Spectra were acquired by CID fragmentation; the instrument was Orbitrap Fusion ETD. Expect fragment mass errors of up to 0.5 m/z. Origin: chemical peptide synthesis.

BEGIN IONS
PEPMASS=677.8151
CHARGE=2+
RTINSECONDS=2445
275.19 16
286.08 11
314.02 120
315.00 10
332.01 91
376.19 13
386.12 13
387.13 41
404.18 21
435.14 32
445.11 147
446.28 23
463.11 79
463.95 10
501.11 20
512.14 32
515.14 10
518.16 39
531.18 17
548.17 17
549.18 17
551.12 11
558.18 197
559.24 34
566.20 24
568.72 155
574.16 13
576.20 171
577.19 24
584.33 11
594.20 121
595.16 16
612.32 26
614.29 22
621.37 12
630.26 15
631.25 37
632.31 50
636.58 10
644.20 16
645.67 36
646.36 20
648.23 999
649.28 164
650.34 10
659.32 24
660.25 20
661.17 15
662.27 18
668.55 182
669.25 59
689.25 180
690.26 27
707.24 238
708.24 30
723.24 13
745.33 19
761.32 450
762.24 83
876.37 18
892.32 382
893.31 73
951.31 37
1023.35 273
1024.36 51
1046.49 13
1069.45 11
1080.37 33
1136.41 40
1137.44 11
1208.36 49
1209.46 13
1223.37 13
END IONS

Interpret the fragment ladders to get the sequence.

The 2+ precursor at m/z 677.8151 corresponds to a neutral mass of 1353.616 Da.

The y series goes from the C-terminus, and its starting value is water plus a proton (19.018):
y? 404.18: +385.16 = a stretch that the mass alone does not identify
y? 648.23: +244.05 = possibly D + E, or F + P, or L/I + M, or M(+15.99) + P (order not shown)
y? 761.32: +113.09 = L/I
y? 892.32: +131.00 = M
y? 1023.35: +131.03 = M
y? 1136.41: +113.06 = L/I
From the last y ion up to MH+: 218.21 = possibly A + F, or A + M(+15.99), or M + S (order not shown)

b series, read from the N-terminus, starting from a proton (1.007):
b? 332.01: +331.00 = a stretch that the mass alone does not identify
b? 463.11: +131.10 = M
b? 594.20: +131.09 = M
b? 707.24: +113.04 = L/I
b? 951.31: +244.07 = possibly D + E, or F + P, or L/I + M, or M(+15.99) + P (order not shown)
b? 1080.37: +129.06 = E
b? 1208.36: +127.99 = K/Q
Delta (MH+ - H2O - last b): 128.25 = K/Q

What the steps support is [gap 218.21]LMML[gap 244.07]E(K/Q)(K/Q); they leave the rest open. Any L could be I.

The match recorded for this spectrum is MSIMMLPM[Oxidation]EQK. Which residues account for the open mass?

MS weighs 218.073, for the gap of 218.21.
PM[Oxidation] weighs 244.088, for the gap of 244.07.
The whole peptide comes to 1353.616 Da, against 1353.616 measured.

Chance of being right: 0.99
Interpreted peaks: 404.18 -> y3, 648.23 -> y5, 761.32 -> y6, 892.32 -> y7, 1023.35 -> y8, 512.14 -> y8++, 1136.41 -> y9, 568.72 -> y9++, 612.32 -> y10++, 332.01 -> b3, 463.11 -> b4, 594.20 -> b5, 707.24 -> b6, 951.31 -> b8, 1080.37 -> b9, 1208.36 -> b10, 387.13 -> y3-NH3, 631.25 -> y5-NH3, 314.02 -> b3-H2O, 445.11 -> b4-H2O, 576.20 -> b5-H2O, 689.25 -> b6-H2O, 435.14 -> a4, 566.20 -> a5, 668.55 -> precursor-H2O++, 446.28 -> b4-H2O isotope, 463.95 -> b4 isotope, 577.19 -> b5-H2O isotope, 595.16 -> b5 isotope, 649.28 -> y5 isotope, 708.24 -> b6 isotope, 762.24 -> y6 isotope, 893.31 -> y7 isotope, 1024.36 -> y8 isotope, 1137.44 -> y9 isotope, 1209.46 -> b10 isotope